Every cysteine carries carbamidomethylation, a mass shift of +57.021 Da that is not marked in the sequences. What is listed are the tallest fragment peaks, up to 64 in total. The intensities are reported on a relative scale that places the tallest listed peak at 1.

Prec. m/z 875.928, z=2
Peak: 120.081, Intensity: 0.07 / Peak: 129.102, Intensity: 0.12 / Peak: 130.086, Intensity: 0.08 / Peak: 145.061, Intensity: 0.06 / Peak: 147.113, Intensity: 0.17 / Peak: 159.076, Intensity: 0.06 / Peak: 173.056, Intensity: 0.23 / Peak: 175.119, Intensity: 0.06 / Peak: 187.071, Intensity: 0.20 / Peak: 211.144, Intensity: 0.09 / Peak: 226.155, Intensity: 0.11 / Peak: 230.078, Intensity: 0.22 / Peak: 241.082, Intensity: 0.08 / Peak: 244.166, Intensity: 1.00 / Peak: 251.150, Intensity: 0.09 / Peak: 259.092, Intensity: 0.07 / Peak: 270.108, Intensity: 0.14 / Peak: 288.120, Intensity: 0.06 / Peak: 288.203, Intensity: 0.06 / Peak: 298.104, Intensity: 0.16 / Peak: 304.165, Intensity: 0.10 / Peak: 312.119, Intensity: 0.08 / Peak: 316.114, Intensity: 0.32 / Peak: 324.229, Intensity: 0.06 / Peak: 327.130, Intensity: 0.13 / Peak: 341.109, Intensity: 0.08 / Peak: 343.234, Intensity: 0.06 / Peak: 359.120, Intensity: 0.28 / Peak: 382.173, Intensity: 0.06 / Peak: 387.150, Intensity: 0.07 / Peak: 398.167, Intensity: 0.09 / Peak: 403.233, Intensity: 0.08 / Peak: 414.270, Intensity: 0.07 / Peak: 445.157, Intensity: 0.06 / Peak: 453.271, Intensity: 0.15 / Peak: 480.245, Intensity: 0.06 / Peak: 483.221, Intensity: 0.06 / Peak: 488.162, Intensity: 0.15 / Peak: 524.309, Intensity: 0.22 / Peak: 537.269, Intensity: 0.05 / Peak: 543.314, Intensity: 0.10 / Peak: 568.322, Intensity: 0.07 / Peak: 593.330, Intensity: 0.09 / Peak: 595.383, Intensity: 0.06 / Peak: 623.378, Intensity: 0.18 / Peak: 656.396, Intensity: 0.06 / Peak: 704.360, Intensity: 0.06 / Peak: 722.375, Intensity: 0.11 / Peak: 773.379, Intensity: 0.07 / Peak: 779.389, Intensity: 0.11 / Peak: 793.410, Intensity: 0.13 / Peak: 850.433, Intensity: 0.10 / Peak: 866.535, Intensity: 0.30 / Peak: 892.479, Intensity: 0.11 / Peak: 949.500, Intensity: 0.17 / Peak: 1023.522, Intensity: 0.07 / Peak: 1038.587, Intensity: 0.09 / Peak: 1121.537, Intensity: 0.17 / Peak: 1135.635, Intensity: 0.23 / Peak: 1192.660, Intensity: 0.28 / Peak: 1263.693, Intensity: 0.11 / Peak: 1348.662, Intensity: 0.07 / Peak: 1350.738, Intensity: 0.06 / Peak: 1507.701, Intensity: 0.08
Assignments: [(129.102, "y1-H2O"), (130.086, "y1-NH3"), (145.061, "a1"), (147.113, "y1"), (159.076, "internal GE-CO"), (173.056, "b1"), (187.071, "internal GE"), (211.144, "internal PL"), (226.155, "y2-H2O"), (230.078, "b2"), (241.082, "internal EE-H2O"), (244.166, "y2"), (259.092, "internal EE"), (270.108, "internal PGD"), (298.104, "internal GEE-H2O"), (316.114, "internal GEE"), (324.229, "internal PLL"), (327.130, "internal GPGD"), (341.109, "b3-H2O"), (343.234, "y3"), (359.120, "b3"), (387.150, "internal GEEA"), (414.270, "y4"), (453.271, "internal PLLE"), (480.245, "internal PGDPL"), (488.162, "b4"), (524.309, "internal PLLEA"), (543.314, "y5"), (568.322, "y11++"), (593.330, "internal PGDPLL"), (623.378, "internal PLLEAV"), (656.396, "y6"), (866.535, "y8"), (1038.587, "y10"), (1135.635, "y11"), (1192.660, "y12"), (1263.693, "y13"), (1507.701, "b15")]
Best candidate: (+43.01)-EGEEAGPGDPLLEAVPK (0.99)
Molecular formula: C75H119N19O29; Theoretical neutral mass: 1749.8421 Da; Bonds covered: 14 of 16; Protein: Hsp90 co-chaperone Cdc37 (CDC37, Q16543); Position in protein: 353-369; Precursor neutral mass: 1749.841 Da

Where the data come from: Material from Homo sapiens was analysed. Sample conditions: clinical group: histologically normal; time: adult; material: CD4+ T cells; extract: basic reversed-phase peptide fractionation; method: basic reversed-phase fractionation, LTQ Orbitrap Elite; fraction: 20. The digesting enzyme was trypsin. Note that fragmentation was by HCD.